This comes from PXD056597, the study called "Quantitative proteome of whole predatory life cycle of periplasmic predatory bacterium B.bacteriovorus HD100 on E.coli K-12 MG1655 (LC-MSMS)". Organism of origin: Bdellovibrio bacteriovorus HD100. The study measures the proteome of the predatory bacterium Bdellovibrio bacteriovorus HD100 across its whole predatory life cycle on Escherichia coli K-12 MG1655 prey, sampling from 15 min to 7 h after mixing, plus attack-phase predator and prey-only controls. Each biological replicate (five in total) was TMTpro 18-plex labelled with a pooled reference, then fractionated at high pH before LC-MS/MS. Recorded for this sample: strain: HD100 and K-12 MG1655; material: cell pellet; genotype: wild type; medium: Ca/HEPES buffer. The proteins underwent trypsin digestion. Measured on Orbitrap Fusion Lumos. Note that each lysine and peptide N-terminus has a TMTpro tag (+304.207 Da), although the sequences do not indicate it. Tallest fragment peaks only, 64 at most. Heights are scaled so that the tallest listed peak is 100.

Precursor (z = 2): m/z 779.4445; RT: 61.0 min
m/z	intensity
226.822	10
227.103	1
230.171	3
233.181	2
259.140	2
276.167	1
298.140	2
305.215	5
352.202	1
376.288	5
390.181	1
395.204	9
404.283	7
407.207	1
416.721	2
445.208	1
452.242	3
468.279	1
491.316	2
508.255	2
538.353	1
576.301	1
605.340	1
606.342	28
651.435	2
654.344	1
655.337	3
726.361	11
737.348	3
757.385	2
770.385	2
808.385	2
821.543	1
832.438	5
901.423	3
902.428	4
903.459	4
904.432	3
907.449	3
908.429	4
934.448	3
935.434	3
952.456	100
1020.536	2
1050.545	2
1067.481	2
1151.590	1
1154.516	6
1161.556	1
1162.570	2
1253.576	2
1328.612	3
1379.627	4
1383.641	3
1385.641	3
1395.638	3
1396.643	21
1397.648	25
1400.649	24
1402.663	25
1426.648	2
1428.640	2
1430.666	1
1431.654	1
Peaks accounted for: 305.215 cleaved tag, 907.449 b6, 737.348 b4, 651.435 y3, 1020.536 b7, 808.385 b5, 821.543 y5, 538.353 y2
Shortlist:
1. GEMDAVISK	strong
Error: +1.0 ppm | Bond coverage: 4 of 8 | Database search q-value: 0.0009 | Source protein: Gliding motility protein (B9G79_07330, A0A1Z3N7G1) | Location: 71-79 | Stretches of unproven order: G1-D4, S8-K9
Probable co-eluting peptide: VSDPEAFTMTR, 2+, precursor 779.40. Ions: 276.167 y2, 407.207 y3, 491.316 b2, 508.255 y4, 606.342 b3, 726.361 y6, 832.438 b5, 952.456 y8, 1050.545 b7, 1067.481 y9, 1151.590 b8, 1154.516 y10